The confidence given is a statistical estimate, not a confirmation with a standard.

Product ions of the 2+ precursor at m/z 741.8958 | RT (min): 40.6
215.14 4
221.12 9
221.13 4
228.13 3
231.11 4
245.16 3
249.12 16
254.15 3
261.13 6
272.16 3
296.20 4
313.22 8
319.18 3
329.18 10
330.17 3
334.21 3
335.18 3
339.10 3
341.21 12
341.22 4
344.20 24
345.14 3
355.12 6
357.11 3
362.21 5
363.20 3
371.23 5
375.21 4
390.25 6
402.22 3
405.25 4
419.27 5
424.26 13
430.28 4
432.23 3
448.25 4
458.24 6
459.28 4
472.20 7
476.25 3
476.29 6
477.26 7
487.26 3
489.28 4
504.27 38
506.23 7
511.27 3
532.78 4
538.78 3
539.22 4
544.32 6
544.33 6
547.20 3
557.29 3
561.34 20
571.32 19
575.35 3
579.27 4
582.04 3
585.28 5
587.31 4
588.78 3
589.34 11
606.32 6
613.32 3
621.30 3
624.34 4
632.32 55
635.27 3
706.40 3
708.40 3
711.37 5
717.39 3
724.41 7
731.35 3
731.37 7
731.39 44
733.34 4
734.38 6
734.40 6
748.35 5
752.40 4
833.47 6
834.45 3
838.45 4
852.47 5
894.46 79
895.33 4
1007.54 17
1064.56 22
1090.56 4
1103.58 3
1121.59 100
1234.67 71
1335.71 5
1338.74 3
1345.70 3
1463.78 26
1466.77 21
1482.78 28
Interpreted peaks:
y4: 504.27
y5: 632.32
y6: 731.39
y7: 894.46
y8: 1007.54
y9: 1064.56
y9++: 532.78
y10: 1121.59
y11: 1234.67
y12: 1335.71
b2: 249.12
b3: 362.21
b5: 476.25
b6: 589.34
b7: 752.40
y3-H2O: 371.23
y10-H2O: 1103.58
b2-H2O: 231.11
b3-H2O: 344.20
b5-H2O: 458.24
b6-H2O: 571.32
b7-H2O: 734.38
a2: 221.13
a3: 334.21
a5: 448.25
a6: 561.34
a7: 724.41
p: 1482.78
int(TL): 215.14
int(TLG-H2O): 254.15
int(TLG): 272.16
int(TLGG): 329.18
int(VQDE): 472.20
int(YVQD): 506.23
Sequence: FTLGGLYVQDEIK
ID confidence: 0.99
Not ruled out: -
Monoisotopic mass: 1481.7766 Da
Mass error: +0.3 ppm
Share of listed intensity explained: 66%
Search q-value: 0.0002
Peptide ends: one end was not made by the enzyme
Order not shown by the fragments: D10-K13

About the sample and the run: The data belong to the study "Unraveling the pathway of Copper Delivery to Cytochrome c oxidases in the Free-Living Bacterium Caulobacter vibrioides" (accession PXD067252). Sample species: Caulobacter vibrioides NA1000. Conditions of this sample: strain: NA1000; material: whole cells. Protease: trypsin. Recorded on timsTOF Pro.